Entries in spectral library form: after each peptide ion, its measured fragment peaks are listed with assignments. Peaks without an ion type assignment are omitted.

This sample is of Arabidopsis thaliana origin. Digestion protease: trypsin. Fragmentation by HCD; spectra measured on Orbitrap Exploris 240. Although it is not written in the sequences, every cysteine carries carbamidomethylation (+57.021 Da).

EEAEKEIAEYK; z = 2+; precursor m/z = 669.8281
  129.103|100 = y(1)-18
  130.087|38 = y(1)-17
  136.076|53 = immonium Y
  147.113|67 = y(1)
  173.093|8 = EA-28 internal
  201.087|22 = EA internal
  231.098|30 = a(2)
  241.082|24 = b(2)-18
  259.093|24 = b(2)
  310.177|85 = y(2)
  312.121|12 = b(3)-18
  330.131|10 = b(3)
  421.207|11 = y(3)-18
  439.222|12 = y(3)
  510.254|20 = y(4)
  540.779|19 = y(9)^2
  605.307|8 = y(10)^2
  605.808|9 = y(10)^2 13C
  623.344|15 = y(5)
  660.821|50 = precursor-18^2
  698.302|12 = b(6)-18
  716.311|10 = b(6)
  752.384|26 = y(6)
  880.491|23 = y(7)
  1009.522|14 = y(8)
  1029.476|11 = b(9)
  1080.565|22 = y(9)
Match confidence: 0.99

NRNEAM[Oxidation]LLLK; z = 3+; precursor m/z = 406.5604
  129.103|100 = y(1)-18
  130.087|40 = y(1)-17
  147.114|91 = y(1)
  260.198|28 = y(2)
  414.194|62 = b(7)-18^2
  423.200|54 = b(7)^2
  479.742|34 = b(8)^2
  514.234|29 = b(4)
  585.272|20 = b(5)
  845.393|56 = b(7)
Match confidence: 0.99

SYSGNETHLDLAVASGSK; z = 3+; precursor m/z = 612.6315
  110.072|6 = immonium H
  129.103|9 = y(1)-18
  130.087|3 = y(1)-17
  136.076|23 = immonium Y
  147.113|7 = y(1)
  223.108|100 = a(2)
  234.146|4 = y(2)
  251.104|11 = b(2)
  291.167|4 = y(3)
  378.200|6 = y(4)
  449.236|8 = y(5)
  548.305|4 = y(6)
  549.305|5 = y(11)^2
  599.827|4 = y(12)^2
  619.345|5 = y(7)
  721.378|3 = y(14)^2
  732.430|3 = y(8)
  749.879|6 = y(15)^2
  784.394|5 = y(16)-18^2
  793.399|32 = y(16)^2
  847.456|8 = y(9)
  960.539|8 = y(10)
  1097.597|6 = y(11)
Match confidence: 0.99

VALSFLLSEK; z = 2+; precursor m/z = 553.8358
  120.081|96 = immonium F
  129.103|36 = y(1)-18
  130.086|20 = y(1)-17
  143.118|100 = a(2)
  147.113|36 = y(1)
  157.134|26 = AL-28 internal
  171.113|98 = b(2)
  173.129|17 = LS-28 internal
  185.130|14 = AL internal
  201.124|25 = LS internal
  348.192|13 = LSF internal
  363.190|34 = y(3)
  476.271|26 = y(4)
  589.360|19 = y(5)
  736.424|25 = y(6)
  823.461|81 = y(7)
  936.543|58 = y(8)
  1007.581|33 = y(9)
Match confidence: 0.90